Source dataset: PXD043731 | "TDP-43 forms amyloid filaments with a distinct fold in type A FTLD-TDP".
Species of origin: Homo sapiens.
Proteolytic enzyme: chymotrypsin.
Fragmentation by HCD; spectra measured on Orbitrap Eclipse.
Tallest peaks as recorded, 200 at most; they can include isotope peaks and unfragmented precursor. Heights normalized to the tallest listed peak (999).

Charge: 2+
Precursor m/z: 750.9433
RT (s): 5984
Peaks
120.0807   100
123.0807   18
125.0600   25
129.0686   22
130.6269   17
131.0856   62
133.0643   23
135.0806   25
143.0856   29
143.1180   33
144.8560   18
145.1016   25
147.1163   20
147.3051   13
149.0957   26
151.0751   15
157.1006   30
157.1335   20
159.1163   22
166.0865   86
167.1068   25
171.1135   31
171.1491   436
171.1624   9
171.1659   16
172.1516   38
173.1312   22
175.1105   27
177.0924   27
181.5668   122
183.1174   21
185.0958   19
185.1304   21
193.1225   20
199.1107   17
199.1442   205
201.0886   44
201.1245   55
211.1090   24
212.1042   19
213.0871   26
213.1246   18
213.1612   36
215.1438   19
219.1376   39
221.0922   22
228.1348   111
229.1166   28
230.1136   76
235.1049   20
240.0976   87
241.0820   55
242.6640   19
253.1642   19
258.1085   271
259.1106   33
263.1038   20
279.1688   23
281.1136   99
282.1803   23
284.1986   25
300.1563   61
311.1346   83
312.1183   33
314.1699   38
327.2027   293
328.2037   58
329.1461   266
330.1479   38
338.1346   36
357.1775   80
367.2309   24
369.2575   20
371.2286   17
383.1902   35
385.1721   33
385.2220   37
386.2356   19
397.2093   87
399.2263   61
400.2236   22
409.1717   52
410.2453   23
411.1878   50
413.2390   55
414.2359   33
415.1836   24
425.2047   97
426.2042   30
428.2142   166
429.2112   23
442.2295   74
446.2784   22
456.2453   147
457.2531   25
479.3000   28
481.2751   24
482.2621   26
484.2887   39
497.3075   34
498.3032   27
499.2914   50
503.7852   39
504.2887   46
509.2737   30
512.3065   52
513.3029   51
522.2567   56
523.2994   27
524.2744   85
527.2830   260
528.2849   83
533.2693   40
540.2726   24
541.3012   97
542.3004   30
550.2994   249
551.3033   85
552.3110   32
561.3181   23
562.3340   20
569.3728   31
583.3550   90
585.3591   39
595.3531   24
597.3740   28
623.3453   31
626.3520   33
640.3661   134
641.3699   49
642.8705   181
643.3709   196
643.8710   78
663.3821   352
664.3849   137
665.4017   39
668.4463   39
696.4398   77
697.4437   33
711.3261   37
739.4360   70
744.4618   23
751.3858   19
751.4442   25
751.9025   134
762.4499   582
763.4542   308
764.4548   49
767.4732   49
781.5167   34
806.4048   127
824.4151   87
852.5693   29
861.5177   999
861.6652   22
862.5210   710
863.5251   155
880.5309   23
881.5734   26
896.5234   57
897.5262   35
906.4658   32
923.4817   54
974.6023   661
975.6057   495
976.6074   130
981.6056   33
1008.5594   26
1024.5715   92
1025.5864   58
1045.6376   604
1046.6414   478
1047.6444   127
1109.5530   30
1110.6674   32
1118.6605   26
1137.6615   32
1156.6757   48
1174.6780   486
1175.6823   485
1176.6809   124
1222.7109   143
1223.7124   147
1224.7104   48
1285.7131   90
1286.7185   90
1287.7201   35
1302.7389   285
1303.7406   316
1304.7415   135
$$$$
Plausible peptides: {"VVQEAIVVIRDIF": "confident"}
Elemental formula: C70H117N17O19
Precursor mass error: +0.6 ppm
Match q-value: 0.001
Measured neutral mass: 1499.872 Da
Stretches of unproven order: R10-D11
Identified fragments: {"861.5177": "y7", "862.5210": "y7 13C", "974.6023": "y8", "1045.6376": "y9", "762.4499": "y6", "975.6057": "y8 13C", "1174.6780": "y10", "1175.6823": "y10 13C", "1046.6414": "y9 13C", "171.1491": "a2", "663.3821": "y5", "1303.7406": "y11 13C", "763.4542": "y6 13C", "327.2027": "b3", "1302.7389": "y11", "258.1085": "QE internal", "329.1461": "QEA internal", "527.2830": "b5", "550.2994": "y4", "199.1442": "b2", "643.3709": "y11-H2O^2 13C", "642.8705": "y11-H2O^2", "428.2142": "VQEA internal", "863.5251": "y7 13C2", "456.2453": "b4", "1223.7124": "b11 13C", "1222.7109": "b11", "664.3849": "y5 13C", "1304.7415": "y11 13C2", "640.3661": "b6", "976.6074": "y8 13C2", "1047.6444": "y9 13C2", "1176.6809": "y10 13C2", "228.1348": "VQ internal", "120.0807": "imm(F)", "1285.7131": "y11-NH3", "1286.7185": "y11-NH3 13C", "240.0976": "QE-H2O internal", "166.0865": "y1", "551.3033": "y4 13C", "528.2849": "b5 13C", "311.1346": "QEA-H2O internal", "357.1775": "VQE internal", "643.8710": "y11-H2O^2 13C2", "230.1136": "QE-CO internal", "442.2295": "QEAI internal", "739.4360": "b7", "328.2037": "b3 13C", "413.2390": "EAIV internal", "201.1245": "DI-CO internal", "764.4548": "y6 13C2", "641.3699": "b6 13C", "1156.6757": "y10-H2O", "1224.7104": "b11 13C2", "201.0886": "EA internal", "533.2693": "y4-NH3", "484.2887": "VIRD internal", "314.1699": "EAI internal", "330.1479": "QEA internal 13C", "172.1516": "a2 13C", "385.2220": "IRD internal", "213.1612": "IV internal", "1287.7201": "y11-NH3 13C2", "259.1106": "QE internal 13C", "552.3110": "y4 13C2", "623.3453": "b6-NH3", "509.2737": "b5-H2O", "229.1166": "DI internal", "498.3032": "IRDI internal", "284.1986": "AIV internal", "457.2531": "b4 13C", "279.1688": "y2", "185.1304": "AI internal", "369.2575": "VIR internal", "157.1335": "AI-CO internal"}